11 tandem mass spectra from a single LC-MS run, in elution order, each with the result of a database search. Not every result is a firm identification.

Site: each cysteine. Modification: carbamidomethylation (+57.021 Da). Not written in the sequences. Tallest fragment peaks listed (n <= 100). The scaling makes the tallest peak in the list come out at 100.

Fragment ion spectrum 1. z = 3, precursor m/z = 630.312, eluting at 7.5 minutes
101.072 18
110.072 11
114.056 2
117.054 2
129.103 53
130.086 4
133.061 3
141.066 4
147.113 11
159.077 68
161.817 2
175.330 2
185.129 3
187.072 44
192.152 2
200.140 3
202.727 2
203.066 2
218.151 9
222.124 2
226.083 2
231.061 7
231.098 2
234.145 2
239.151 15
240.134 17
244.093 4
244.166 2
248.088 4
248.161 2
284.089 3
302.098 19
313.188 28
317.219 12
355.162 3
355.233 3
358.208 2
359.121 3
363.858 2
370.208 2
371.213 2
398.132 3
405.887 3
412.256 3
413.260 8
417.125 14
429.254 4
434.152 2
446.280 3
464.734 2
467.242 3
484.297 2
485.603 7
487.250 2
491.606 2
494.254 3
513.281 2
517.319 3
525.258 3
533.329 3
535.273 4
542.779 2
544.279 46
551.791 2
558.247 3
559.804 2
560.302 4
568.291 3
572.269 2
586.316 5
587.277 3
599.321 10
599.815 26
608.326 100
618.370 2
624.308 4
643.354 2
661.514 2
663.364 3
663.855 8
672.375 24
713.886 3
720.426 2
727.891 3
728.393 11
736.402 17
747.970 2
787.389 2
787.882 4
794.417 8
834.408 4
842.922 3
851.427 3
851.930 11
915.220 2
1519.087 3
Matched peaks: 147.11 = y1 +K, 248.16 = y2 +T, 559.80 = y10++, 608.33 = y11++ +P, 672.38 = y12++ +K, 736.40 = y13++ +Q, 851.43 = y15++ +DD, 187.07 = b2 +DA, 302.10 = b3 +D, 417.13 = b4 +D, 129.10 = y1-H2O, 130.09 = y1-NH3, 599.32 = y11-H2O++, 599.82 = y11-NH3++, 663.36 = y12-H2O++, 663.86 = y12-NH3++, 727.89 = y13-NH3++, 842.92 = y15-NH3++, 284.09 = b3-H2O, 159.08 = a2, 624.31 = precursor-NH3+++, 203.07 = internal DD-CO, 231.06 = internal DD, 244.09 = internal DQ, 359.12 = internal DDQ, 101.07 = Q immonium, 560.30 = y10++ iso1, 728.39 = y13-NH3++ iso1, 851.93 = y15++ iso1
Peptide candidates:
1) DADDQKPGPSERSRTTK isolated at M+1 (confident, 99%)

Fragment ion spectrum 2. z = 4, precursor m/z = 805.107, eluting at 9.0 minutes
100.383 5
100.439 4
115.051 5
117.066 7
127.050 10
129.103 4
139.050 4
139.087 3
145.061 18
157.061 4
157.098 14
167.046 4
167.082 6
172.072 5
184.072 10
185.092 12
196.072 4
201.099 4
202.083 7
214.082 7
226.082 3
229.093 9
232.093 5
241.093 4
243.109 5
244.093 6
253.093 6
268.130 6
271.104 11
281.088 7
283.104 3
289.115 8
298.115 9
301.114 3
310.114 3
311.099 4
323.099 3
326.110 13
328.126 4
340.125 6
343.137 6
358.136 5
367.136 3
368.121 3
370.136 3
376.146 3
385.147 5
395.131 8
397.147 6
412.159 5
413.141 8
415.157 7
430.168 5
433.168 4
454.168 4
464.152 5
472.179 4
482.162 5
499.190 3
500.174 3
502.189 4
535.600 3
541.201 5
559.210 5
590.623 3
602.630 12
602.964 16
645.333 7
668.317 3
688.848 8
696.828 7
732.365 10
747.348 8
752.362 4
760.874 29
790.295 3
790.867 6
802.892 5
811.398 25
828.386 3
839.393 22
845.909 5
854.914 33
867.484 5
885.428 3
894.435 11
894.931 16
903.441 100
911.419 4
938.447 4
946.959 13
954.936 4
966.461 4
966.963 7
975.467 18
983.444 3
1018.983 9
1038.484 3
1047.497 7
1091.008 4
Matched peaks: 645.33 = y13++, 688.85 = y14++ +S, 732.37 = y15++ +S, 760.87 = y16++ +G, 811.40 = y17++ +T, 854.91 = y18++ +S, 903.44 = y19++ +P, 602.63 = y19+++, 946.96 = y20++ +S, 975.47 = y21++ +G, 1018.98 = y22++ +S, 1047.50 = y23++ +G, 1091.01 = y24++ +S, 115.05 = b2 +GG, 172.07 = b3 +G, 229.09 = b4 +G, 343.14 = b5 +N, 430.17 = b6 +S, 129.10 = y1-H2O, 867.48 = y8-NH3, 752.36 = y16-NH3++, 802.89 = y17-NH3++, 845.91 = y18-H2O++, 894.44 = y19-H2O++, 894.93 = y19-NH3++, 938.45 = y20-NH3++, 966.46 = y21-H2O++, 966.96 = y21-NH3++, 1038.48 = y23-H2O++, 326.11 = b5-NH3, 412.16 = b6-H2O, 413.14 = b6-NH3, 499.19 = b7-H2O, 500.17 = b7-NH3, 201.10 = a4, 117.07 = internal SG-CO, 127.05 = internal SG-H2O, 145.06 = internal SG, 157.10 = internal SP-CO, 167.08 = internal SP-H2O, 184.07 = internal NS-H2O, 185.09 = internal SP, 202.08 = internal NS, 214.08 = internal SSG-H2O, 232.09 = internal SSG, 271.10 = internal NSS-H2O, 289.12 = internal NSS, 376.15 = internal NSSS, 602.96 = y19+++ iso1
Peptide candidates:
1) GGGGNSSSSGSGSGSGSGSPSTGSSGSSSSPGARREAK isolated at M+1 (probable, 90%)

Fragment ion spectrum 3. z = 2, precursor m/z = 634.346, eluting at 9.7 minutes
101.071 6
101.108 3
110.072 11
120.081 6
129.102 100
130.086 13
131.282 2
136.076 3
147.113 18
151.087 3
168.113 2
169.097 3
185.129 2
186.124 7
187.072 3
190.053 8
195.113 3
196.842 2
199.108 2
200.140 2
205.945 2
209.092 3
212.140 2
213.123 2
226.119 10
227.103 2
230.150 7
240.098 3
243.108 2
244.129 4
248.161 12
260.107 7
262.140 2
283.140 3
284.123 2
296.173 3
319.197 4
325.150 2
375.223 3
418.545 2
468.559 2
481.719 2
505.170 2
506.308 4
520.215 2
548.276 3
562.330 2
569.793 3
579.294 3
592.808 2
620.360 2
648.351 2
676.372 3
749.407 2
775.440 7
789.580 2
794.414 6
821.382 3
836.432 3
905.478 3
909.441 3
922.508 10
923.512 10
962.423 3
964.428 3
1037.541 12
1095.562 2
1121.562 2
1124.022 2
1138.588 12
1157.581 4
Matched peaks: 147.11 = y1 +K, 319.20 = y3 +TA, 562.33 = y5 +SR, 676.37 = y6 +N, 775.44 = y7 +V, 922.51 = y8 +F, 1037.54 = y9 +D, 1138.59 = y10 +T, 569.79 = y10++, 230.15 = b2 +KT, 129.10 = y1-H2O, 130.09 = y1-NH3, 200.14 = y2-H2O, 905.48 = y8-NH3, 1121.56 = y10-NH3, 212.14 = b2-H2O, 213.12 = b2-NH3, 101.11 = a1, 120.08 = F immonium, 923.51 = y8 iso1
Peptide candidates:
1) KTDFVNSRTAK isolated at M+1 (confident, 99%)

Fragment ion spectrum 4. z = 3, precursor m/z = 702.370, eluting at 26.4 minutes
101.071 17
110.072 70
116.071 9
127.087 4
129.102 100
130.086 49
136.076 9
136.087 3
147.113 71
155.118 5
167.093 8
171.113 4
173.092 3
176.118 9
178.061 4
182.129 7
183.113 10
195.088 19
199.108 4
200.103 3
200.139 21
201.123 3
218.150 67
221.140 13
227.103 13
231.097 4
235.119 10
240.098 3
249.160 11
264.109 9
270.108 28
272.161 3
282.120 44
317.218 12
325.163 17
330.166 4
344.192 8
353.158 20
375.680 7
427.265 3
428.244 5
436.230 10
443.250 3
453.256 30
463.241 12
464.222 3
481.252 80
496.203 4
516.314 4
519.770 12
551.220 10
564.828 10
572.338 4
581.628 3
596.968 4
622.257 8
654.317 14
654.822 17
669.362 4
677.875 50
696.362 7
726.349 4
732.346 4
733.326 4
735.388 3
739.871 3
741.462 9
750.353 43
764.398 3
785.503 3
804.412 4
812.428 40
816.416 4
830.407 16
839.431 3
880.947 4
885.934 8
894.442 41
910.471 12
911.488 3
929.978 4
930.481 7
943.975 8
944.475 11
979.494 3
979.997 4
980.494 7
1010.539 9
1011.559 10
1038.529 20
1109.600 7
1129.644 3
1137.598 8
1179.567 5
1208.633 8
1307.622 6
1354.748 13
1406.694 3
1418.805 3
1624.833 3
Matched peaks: 147.11 = y1 +K, 218.15 = y2 +A, 317.22 = y3 +V, 516.31 = y5 +AQ, 785.50 = y7 +RL, 564.83 = y10++ +SQQ, 1354.75 = y12 +PE, 677.88 = y12++, 735.39 = y13++ +D, 812.43 = y15++ +PG, 880.95 = y16++ +H, 200.14 = b2 +KA, 344.19 = b4 +SG, 481.25 = b5 +H, 750.35 = b8 +PGD, 375.68 = b8++, 830.41 = b16++, 894.44 = b17++ +Q, 943.98 = b18++ +V, 979.49 = b19++ +A, 129.10 = y1-H2O, 130.09 = y1-NH3, 201.12 = y2-NH3, 427.27 = y4-H2O, 669.36 = y12-NH3++, 944.48 = y18-NH3++, 182.13 = b2-H2O, 183.11 = b2-NH3, 463.24 = b5-H2O, 464.22 = b5-NH3, 732.35 = b8-H2O, 733.33 = b8-NH3, 885.93 = b17-NH3++, 453.26 = a5, 696.36 = precursor-NH3+++, 167.09 = internal GH-CO, 171.11 = internal VA, 195.09 = internal GH, 199.11 = internal PE-CO, 200.10 = internal AQ, 227.10 = internal PE, 235.12 = internal HP, 264.11 = internal SGH-H2O, 270.11 = internal PGD, 282.12 = internal SGH, 353.16 = internal ASGH, 496.20 = internal PGDPE, 726.35 = internal PESQQR, 101.07 = Q immonium, 110.07 = H immonium, 980.00 = b19++ iso1, 980.49 = b19++ iso2
Peptide candidates:
1) KASGHPGDPESQQRLAQVAK isolated at M+1 (confident, 99%)

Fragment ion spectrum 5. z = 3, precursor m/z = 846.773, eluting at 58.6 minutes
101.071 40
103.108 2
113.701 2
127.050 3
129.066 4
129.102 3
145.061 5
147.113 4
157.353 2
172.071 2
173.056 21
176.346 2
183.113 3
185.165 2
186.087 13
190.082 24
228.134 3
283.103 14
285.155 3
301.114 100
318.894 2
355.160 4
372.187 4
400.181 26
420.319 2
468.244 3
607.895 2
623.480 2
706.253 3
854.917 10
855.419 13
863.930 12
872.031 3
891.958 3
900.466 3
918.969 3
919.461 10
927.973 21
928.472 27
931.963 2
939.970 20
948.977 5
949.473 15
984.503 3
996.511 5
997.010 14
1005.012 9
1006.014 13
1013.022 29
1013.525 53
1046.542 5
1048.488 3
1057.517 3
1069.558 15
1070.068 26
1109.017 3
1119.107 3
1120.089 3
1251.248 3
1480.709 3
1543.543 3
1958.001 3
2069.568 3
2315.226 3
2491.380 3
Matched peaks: 147.11 = y1 +K, 1057.52 = y9, 863.93 = y15++, 927.97 = y17++ +GA, 984.50 = y18++ +I, 1013.02 = y19++ +G, 1069.56 = y20++ +I, 1119.11 = y21++ +V, 173.06 = b2 +DG, 301.11 = b3 +Q, 400.18 = b4 +V, 996.51 = b11, 939.97 = b18++, 129.10 = y1-H2O, 372.19 = y4-H2O, 855.42 = y15-NH3++, 918.97 = y17-H2O++, 919.46 = y17-NH3++, 283.10 = b3-H2O, 145.06 = a2, 129.07 = internal GA, 186.09 = internal GQ, 228.13 = internal QV, 285.16 = internal GQV, 101.07 = Q immonium, 928.47 = y17++ iso1, 1013.53 = y19++ iso1, 1070.07 = y20++ iso1
Peptide candidates:
1) DGQVIGIGAGQQSRIHCTRLAGDK isolated at M+1 (probable, 90%)

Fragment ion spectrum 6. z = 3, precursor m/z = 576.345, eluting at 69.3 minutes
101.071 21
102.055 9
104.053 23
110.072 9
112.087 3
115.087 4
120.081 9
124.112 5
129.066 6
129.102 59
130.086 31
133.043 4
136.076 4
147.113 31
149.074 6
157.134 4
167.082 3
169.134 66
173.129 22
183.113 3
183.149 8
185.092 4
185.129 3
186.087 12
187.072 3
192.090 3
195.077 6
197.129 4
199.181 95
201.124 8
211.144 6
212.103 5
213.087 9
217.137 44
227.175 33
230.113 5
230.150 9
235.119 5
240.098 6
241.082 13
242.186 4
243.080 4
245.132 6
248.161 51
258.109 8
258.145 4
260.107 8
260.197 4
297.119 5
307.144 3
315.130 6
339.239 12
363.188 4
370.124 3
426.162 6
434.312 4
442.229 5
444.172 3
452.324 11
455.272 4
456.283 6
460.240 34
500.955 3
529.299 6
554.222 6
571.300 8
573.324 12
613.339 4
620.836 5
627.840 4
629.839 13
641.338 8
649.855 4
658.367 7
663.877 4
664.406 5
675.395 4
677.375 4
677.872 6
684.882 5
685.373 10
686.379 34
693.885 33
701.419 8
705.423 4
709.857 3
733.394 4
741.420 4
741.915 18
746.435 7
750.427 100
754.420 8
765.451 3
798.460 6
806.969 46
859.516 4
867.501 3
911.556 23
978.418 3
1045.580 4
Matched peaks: 147.11 = y1 +K, 260.20 = y2 +I, 675.40 = y5 +CRV, 746.44 = y6 +A, 859.52 = y7 +I, 1045.58 = y9 +GE, 658.37 = y11++ +NR, 693.89 = y12++ +A, 750.43 = y13++ +I, 806.97 = y14++ +L, 227.18 = b2 +IL, 867.50 = b8, 129.10 = y1-H2O, 130.09 = y1-NH3, 242.19 = y2-H2O, 649.86 = y11-NH3++, 684.88 = y12-H2O++, 685.37 = y12-NH3++, 741.42 = y13-H2O++, 741.92 = y13-NH3++, 798.46 = y14-NH3++, 199.18 = a2, 455.27 = internal IANR, 102.06 = E immonium, 112.09 = R-NH3 immonium, 133.04 = C(cam) immonium
Peptide candidates:
1) ILIANRGEIACRVIK isolated at M+1 (confident, 99%)

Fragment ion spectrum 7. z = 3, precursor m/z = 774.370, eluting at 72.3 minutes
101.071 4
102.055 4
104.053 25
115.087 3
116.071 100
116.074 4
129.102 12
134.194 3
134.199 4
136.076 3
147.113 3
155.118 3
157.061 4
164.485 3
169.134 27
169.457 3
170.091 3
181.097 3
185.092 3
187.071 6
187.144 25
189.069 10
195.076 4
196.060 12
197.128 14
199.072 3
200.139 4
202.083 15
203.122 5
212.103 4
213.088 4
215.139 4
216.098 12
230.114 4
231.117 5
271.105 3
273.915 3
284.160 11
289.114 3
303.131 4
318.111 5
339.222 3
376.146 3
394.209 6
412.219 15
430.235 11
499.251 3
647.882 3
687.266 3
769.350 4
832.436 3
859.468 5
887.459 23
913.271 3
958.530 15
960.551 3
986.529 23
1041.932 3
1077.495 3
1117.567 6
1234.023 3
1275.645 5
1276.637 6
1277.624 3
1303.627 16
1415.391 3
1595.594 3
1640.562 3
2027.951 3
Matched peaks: 116.07 = y1 +P, 230.11 = y2 +N, 215.14 = b2 +TL, 887.46 = b8, 986.53 = b9 +V, 1117.57 = b10 +M, 1303.63 = b12 +GE, 212.10 = y2-H2O, 213.09 = y2-NH3, 197.13 = b2-H2O, 187.14 = a2, 859.47 = a8, 958.53 = a9, 1275.65 = a12, 187.07 = internal GE, 189.07 = internal MG, 202.08 = internal SN, 203.12 = internal VM-CO, 216.10 = internal SQ, 231.12 = internal VM, 271.11 = internal SSN-H2O, 284.16 = internal PVS, 289.11 = internal SSN, 303.13 = internal SQS, 318.11 = internal MGE, 376.15 = internal SSNS, 412.22 = internal PVSQ, 499.25 = internal PVSQS, 101.07 = Q immonium, 102.06 = E immonium, 104.05 = M immonium
Peptide candidates:
1) TLNDRSSIVMGEPVSQSSNSNP isolated at M+2 (probable, 90%)

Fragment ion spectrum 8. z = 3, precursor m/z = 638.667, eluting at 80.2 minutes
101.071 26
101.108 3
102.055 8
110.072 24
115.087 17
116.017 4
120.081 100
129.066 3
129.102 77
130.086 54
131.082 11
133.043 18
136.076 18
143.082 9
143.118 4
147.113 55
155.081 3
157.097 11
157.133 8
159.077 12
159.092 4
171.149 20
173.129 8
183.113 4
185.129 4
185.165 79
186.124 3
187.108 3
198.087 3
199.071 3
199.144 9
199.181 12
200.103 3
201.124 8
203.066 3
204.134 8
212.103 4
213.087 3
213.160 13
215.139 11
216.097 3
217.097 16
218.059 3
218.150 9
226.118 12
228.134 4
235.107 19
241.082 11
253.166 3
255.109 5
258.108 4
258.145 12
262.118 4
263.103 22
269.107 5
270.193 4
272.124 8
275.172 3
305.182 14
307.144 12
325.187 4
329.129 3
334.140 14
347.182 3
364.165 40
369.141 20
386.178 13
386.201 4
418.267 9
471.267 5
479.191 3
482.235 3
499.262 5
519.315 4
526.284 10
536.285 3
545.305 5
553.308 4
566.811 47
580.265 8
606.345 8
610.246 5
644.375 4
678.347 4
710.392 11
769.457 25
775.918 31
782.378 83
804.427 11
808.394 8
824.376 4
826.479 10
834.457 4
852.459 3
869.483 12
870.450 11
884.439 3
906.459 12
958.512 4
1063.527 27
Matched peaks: 147.11 = y1 +K, 307.14 = y2 +C, 364.17 = y3 +G, 479.19 = y4 +N(+0.98), 566.81 = y10++, 386.18 = b4, 499.26 = b5 +I, 782.38 = b8 +PAD, 526.28 = b10++ +LR, 775.92 = b15++, 804.43 = b16++ +G, 884.44 = b17++ +C, 129.10 = y1-H2O, 130.09 = y1-NH3, 482.24 = b5-NH3, 471.27 = a5, 553.31 = internal PADLR, 101.11 = K immonium, 133.04 = C(cam) immonium
Peptide candidates:
1) GGDRIPADLRIISAN(+0.98)GCK (probable, 90%)

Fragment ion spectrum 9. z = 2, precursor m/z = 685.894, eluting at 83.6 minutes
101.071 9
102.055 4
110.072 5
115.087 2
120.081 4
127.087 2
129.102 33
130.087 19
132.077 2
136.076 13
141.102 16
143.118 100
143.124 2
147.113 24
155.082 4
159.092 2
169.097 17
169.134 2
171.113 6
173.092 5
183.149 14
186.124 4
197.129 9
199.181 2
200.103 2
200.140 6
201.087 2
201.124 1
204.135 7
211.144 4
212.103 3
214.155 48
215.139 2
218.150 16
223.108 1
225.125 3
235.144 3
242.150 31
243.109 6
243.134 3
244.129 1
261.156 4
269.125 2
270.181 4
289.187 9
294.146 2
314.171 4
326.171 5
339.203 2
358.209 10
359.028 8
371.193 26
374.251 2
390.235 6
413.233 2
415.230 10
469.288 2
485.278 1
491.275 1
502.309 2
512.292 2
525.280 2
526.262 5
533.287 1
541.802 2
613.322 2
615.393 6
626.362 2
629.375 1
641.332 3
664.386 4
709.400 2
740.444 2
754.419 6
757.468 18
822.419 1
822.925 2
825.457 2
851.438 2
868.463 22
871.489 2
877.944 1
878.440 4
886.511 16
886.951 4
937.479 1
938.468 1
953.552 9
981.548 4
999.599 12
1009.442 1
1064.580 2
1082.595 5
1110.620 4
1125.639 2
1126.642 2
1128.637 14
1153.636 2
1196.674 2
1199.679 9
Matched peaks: 147.11 = y1 +K, 218.15 = y2 +A, 289.19 = y3 +A, 390.24 = y4 +T, 243.11 = b2 +(+43.01)-AQ, 512.29 = b4 +LR, 641.33 = b5 +E, 754.42 = b6 +L, 868.46 = b7 +N, 981.55 = b8 +I, 491.28 = b8++, 1082.60 = b9 +T, 541.80 = b9++, 1153.64 = b10 +A, 129.10 = y1-H2O, 130.09 = y1-NH3, 200.14 = y2-H2O, 201.12 = y2-NH3, 851.44 = b7-NH3, 1064.58 = b9-H2O, 533.29 = b9-NH3++, 953.55 = a8, 1125.64 = a10, 101.07 = Q immonium, 102.06 = E immonium, 1126.64 = a10 iso1
Peptide candidates:
1) (+43.01)-AQLRELNITAAK (likely, 80%)

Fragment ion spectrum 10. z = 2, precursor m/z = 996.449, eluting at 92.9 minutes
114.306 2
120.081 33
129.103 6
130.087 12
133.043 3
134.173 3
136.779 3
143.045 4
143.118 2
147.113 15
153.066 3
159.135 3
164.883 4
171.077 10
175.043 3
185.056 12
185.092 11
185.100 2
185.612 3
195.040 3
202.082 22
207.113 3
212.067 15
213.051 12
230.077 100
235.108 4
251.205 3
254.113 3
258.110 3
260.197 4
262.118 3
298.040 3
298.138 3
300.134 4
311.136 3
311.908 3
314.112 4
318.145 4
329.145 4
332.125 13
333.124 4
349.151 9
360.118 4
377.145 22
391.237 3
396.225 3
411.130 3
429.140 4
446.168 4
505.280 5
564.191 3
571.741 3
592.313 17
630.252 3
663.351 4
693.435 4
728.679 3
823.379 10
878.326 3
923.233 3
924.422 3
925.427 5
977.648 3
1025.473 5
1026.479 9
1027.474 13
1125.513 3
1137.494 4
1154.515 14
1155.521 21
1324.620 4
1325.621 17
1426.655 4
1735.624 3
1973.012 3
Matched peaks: 147.11 = y1 +K, 260.20 = y2 +L, 391.24 = y3 +M, 505.28 = y4 +N, 592.31 = y5 +S, 663.35 = y6 +A, 823.38 = y7 +C, 924.42 = y8 +T, 1025.47 = y9 +T, 1154.52 = y10 +E, 1324.62 = y12 +GI, 230.08 = b2 +DN, 377.15 = b3 +F, 129.10 = y1-H2O, 130.09 = y1-NH3, 1137.49 = y10-NH3, 212.07 = b2-H2O, 213.05 = b2-NH3, 360.12 = b3-NH3, 446.17 = b4-H2O, 202.08 = a2, 349.15 = a3, 207.11 = internal FS-CO, 235.11 = internal FS, 262.12 = internal NF, 333.12 = internal TCA, 120.08 = F immonium, 133.04 = C(cam) immonium, 925.43 = y8 iso1, 1026.48 = y9 iso1, 1027.47 = y9 iso2, 1155.52 = y10 iso1, 1325.62 = y12 iso1
Peptide candidates:
1) DNFSTTGIETTCASNMLK isolated at M+2 (confident, 99%)

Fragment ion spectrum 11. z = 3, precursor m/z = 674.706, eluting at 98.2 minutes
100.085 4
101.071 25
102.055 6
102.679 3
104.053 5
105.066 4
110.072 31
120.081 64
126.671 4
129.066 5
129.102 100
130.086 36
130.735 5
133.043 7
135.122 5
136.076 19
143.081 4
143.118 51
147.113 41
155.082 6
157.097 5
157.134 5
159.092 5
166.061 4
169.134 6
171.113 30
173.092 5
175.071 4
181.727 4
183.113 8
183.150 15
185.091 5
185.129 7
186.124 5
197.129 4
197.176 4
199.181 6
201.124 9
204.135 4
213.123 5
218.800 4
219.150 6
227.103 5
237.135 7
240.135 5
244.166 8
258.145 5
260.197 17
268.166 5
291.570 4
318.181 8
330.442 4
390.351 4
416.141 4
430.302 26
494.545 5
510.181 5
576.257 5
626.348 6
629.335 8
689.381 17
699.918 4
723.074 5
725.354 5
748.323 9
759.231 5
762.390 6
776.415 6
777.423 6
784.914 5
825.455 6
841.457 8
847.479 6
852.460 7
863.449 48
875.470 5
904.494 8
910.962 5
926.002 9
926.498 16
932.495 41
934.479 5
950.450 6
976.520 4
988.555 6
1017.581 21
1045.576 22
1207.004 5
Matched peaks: 147.11 = y1 +K, 260.20 = y2 +L, 430.30 = y4 +GL, 689.38 = y7 +GSD, 776.42 = y8 +S, 863.45 = y9 +S, 926.00 = y18++, 171.11 = b2 +VA, 318.18 = b3 +F, 932.50 = b9, 1045.58 = b10 +L, 129.10 = y1-H2O, 130.09 = y1-NH3, 143.12 = a2, 904.49 = a9, 1017.58 = a10, 175.07 = internal SS, 183.11 = internal LS-H2O, 201.12 = internal LS, 101.07 = Q immonium, 120.08 = F immonium, 777.42 = y8 iso1, 926.50 = y18++ iso1
Peptide candidates:
1) VAFVSRGSQLLSSGSDGLLK isolated at M+1 (confident, 99%)

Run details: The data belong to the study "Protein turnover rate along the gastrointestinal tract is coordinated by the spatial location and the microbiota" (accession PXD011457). Organism(s): Mus musculus. The sample: fraction: SAX fraction pH 11. Enzyme: trypsin. Fragmentation: HCD.